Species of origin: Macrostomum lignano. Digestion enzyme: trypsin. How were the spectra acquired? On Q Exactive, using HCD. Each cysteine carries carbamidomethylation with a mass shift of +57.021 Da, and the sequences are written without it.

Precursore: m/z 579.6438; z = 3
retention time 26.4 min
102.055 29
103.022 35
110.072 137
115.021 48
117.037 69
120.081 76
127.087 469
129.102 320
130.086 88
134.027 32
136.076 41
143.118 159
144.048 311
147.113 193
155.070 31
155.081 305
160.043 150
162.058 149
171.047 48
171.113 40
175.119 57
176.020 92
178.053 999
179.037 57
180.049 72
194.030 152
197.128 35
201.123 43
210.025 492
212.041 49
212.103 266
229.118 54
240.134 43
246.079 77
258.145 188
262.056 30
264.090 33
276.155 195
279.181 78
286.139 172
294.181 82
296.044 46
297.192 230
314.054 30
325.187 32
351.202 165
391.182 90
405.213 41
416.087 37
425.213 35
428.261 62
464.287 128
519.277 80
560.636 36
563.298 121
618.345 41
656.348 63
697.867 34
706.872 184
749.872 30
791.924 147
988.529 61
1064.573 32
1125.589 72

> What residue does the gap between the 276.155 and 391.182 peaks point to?
Gap: 115.027 | Match: aspartate (D) | Residue mass: 115.027

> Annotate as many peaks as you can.
147.11 [y(1)]; 276.16 [y(2)]; 391.18 [y(3)]; 519.28 [y(4)]; 618.35 [y(5)]; 988.53 [y(8)]; 1125.59 [y(9)]; 563.30 [y(9)++]; 656.35 [y(11)++]; 706.87 [y(12)++]; 791.92 [y(14)++]; 560.64 [y(15)+++]; 155.08 [b(2)]; 212.10 [b(3)]; 325.19 [b(4)]; 129.10 [y(1)-H2O]; 130.09 [y(1)-NH3]; 258.15 [y(2)-H2O]; 697.87 [y(12)-H2O++]; 127.09 [a(2)]; 297.19 [a(4)]; 425.21 [internal TSVH]; 102.06 [imm E]; 110.07 [imm H]

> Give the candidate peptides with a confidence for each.
GPGITSVHEQLVKDEK [confident, 99%]